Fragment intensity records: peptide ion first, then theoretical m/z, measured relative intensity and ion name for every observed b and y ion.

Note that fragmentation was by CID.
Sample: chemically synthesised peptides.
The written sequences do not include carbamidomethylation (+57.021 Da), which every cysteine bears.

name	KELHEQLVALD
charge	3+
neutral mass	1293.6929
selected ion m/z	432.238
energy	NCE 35
|Ion m/z|I|Ion|
|-----|-----|-----|
|134.045|9|y1|
|186.118|1|b3^2+|
|247.129|3|y2|
|254.648|1|b4^2+|
|258.145|1|b2|
|318.166|1|y3|
|319.169|1|b5^2+|
|371.229|1|b3|
|383.198|1|b6^2+|
|417.234|1|y4|
|439.740|1|b7^2+|
|489.274|4|b8^2+|
|508.288|1|b4|
|519.285|1|y9^2+|
|524.793|28|b9^2+|
|530.318|1|y5|
|581.335|100|b10^2+|
|637.330|1|b5|
|658.377|1|y6|
|765.389|1|b6|
|787.420|1|y7|
|878.473|1|b7|
|977.541|1|b8|
|1048.579|1|b9|
$$$$

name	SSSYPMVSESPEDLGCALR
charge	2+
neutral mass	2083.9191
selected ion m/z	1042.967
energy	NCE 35
|Ion m/z|I|Ion|
|-----|-----|-----|
|359.240|1|y3|
|425.167|1|b4|
|519.271|2|y4|
|522.219|1|b5|
|559.269|1|y10^2+|
|576.292|14|y5|
|653.260|2|b6|
|667.306|1|y12^2+|
|689.376|12|y6|
|752.328|9|b7|
|782.361|1|y14^2+|
|804.403|7|y7|
|830.887|100|y15^2+|
|839.360|2|b8|
|912.419|20|y16^2+|
|933.446|2|y8|
|955.935|7|y17^2+|
|968.403|6|b9|
|999.451|1|y18^2+|
|1030.499|43|y9|
|1055.435|3|b10|
|1117.531|45|y10|
|1152.488|1|b11|
|1246.573|16|y11|
|1281.530|2|b12|
|1333.605|88|y12|
|1396.557|6|b13|
|1432.674|15|y13|
|1509.641|7|b14|
|1563.714|3|y14|
|1566.663|1|b15|
|1660.767|26|y15|
|1726.693|1|b16|
|1797.731|1|b17|
|1823.830|1|y16|
|1910.815|4|b18|
|1910.862|4|y17|
$$$$

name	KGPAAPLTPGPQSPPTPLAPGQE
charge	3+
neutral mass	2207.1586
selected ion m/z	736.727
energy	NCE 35
|Ion m/z|I|Ion|
|-----|-----|-----|
|213.129|1|b5^2+|
|276.119|1|y2|
|283.176|3|b3|
|318.197|1|b7^2+|
|333.140|1|y3|
|354.214|1|b4|
|417.248|1|b9^2+|
|425.251|4|b5|
|430.193|28|y4|
|494.285|1|b11^2+|
|501.230|5|y5|
|522.303|1|b6|
|558.314|1|b12^2+|
|601.830|2|b13^2+|
|614.314|1|y6|
|635.388|2|b7|
|650.356|3|b14^2+|
|711.367|4|y7|
|736.435|1|b8|
|749.407|3|b16^2+|
|812.415|1|y8|
|833.488|1|b9|
|854.475|11|b18^2+|
|889.994|100|b19^2+|
|890.509|100|b10|
|909.468|2|y9|
|938.520|2|b20^2+|
|967.031|3|b21^2+|
|987.562|1|b11|
|1006.520|3|y10|
|1031.060|12|b22^2+|
|1093.552|1|y11|
|1115.621|1|b12|
|1202.653|1|b13|
|1221.611|1|y12|
|1299.706|1|b14|
|1318.664|1|y13|
|1375.685|1|y14|
|1396.758|1|b15|
|1472.738|1|y15|
|1497.806|1|b16|
$$$$

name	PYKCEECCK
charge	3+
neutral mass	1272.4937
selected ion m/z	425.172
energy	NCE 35
|Ion m/z|I|Ion|
|-----|-----|-----|
|147.113|8|y1|
|154.075|1|y2^2+|
|195.113|4|b3^2+|
|234.091|4|y3^2+|
|261.123|8|b2|
|275.128|7|b4^2+|
|298.612|4|y4^2+|
|307.143|9|y2|
|339.649|9|b5^2+|
|363.133|10|y5^2+|
|389.218|25|b3|
|404.171|44|b6^2+|
|443.149|6|y6^2+|
|467.174|22|y3|
|484.186|9|b7^2+|
|507.196|48|y7^2+|
|549.249|3|b4|
|564.201|21|b8^2+|
|588.728|100|y8^2+|
|596.217|11|y4|
|678.292|2|b5|
|725.259|6|y5|
|807.334|1|b6|
|885.290|15|y6|
|967.365|1|b7|
|1013.385|1|y7|
$$$$

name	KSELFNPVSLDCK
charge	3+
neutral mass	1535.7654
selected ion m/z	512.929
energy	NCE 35
|Ion m/z|I|Ion|
|-----|-----|-----|
|147.113|1|y1|
|173.092|1|b3^2+|
|216.134|1|b2|
|268.131|1|y4^2+|
|303.168|1|b5^2+|
|307.143|2|y2|
|311.647|5|y5^2+|
|345.177|1|b3|
|360.190|3|b6^2+|
|361.181|1|y6^2+|
|408.716|22|b7^2+|
|409.707|13|y7^2+|
|422.170|8|y3|
|458.250|73|b8^2+|
|458.261|73|b4|
|466.729|2|y8^2+|
|501.766|12|b9^2+|
|535.254|8|y4|
|540.263|1|y9^2+|
|558.308|2|b10^2+|
|596.805|1|y10^2+|
|605.329|3|b5|
|615.822|1|b11^2+|
|622.286|100|y5|
|704.842|1|y12^2+|
|719.372|14|b6|
|721.355|2|y6|
|816.425|1|b7|
|818.408|2|y7|
|915.493|3|b8|
|932.451|1|y8|
|1002.525|1|b9|
$$$$